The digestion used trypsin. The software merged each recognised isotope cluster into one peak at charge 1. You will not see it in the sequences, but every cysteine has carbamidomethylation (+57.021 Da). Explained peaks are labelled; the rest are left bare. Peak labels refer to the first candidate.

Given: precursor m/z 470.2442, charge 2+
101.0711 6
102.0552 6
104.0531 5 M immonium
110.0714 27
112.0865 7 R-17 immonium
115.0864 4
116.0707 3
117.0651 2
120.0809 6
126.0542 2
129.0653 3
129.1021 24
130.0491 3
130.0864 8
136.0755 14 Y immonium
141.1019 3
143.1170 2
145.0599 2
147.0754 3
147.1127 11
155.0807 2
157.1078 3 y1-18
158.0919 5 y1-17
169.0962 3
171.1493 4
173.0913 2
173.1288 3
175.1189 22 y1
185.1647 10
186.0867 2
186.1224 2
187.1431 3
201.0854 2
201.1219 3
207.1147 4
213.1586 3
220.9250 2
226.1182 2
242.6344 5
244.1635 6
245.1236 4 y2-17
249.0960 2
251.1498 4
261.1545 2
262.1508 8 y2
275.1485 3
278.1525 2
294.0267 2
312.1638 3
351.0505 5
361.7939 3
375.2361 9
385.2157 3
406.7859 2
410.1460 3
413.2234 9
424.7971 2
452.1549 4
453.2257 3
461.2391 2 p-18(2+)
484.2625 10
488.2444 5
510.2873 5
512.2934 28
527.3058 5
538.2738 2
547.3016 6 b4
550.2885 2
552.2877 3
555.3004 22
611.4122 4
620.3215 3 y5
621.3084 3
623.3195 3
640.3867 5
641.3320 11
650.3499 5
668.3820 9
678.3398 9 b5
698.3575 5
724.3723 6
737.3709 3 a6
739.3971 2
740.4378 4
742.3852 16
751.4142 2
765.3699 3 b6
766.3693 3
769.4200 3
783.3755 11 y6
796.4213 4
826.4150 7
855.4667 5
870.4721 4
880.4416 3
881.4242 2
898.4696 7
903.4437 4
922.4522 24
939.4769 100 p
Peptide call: RYLNMSR
Posterior probability: 90%
PTMs: none; Molecular formula: C39H66N14O11S; Theoretical neutral mass: 938.4756 Da; Precursor error: -1.9 ppm; Explained intensity: 31%; Precursor neutral mass: 938.474 Da